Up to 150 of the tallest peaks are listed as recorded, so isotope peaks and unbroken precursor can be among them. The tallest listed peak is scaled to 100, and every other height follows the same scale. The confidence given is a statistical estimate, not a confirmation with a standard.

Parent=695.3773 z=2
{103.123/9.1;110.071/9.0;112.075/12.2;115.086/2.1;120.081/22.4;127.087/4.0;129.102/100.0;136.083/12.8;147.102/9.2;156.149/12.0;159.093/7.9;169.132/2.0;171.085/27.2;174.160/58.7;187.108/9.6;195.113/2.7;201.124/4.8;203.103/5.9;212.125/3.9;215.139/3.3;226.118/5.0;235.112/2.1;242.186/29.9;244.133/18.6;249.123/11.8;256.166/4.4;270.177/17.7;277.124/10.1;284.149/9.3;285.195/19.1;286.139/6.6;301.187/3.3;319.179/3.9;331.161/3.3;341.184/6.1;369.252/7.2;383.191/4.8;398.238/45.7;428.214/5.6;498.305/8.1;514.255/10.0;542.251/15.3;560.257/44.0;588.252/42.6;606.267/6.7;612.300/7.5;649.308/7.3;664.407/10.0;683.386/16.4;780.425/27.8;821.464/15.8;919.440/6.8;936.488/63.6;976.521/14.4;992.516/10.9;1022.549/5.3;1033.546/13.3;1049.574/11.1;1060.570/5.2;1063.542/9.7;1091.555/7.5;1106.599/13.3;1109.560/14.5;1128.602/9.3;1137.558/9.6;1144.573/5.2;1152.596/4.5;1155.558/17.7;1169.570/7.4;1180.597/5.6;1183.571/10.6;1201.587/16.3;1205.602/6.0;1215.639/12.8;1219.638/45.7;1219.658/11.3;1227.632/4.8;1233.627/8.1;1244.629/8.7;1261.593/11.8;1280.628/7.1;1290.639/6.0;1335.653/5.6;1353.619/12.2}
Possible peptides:
#1 GLP(+15.99)GLPGVPGMPGPK (uncertain)
Assigned peaks: y1-H2O 129.102, y10 936.488, y4 398.238, y12 1106.599, y13 1219.658, y11 1049.574, b11 992.516, b13-H2O 1128.602, b4 341.184, a3 256.166, y3 301.187

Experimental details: Enzyme used for proteolysis: trypsin.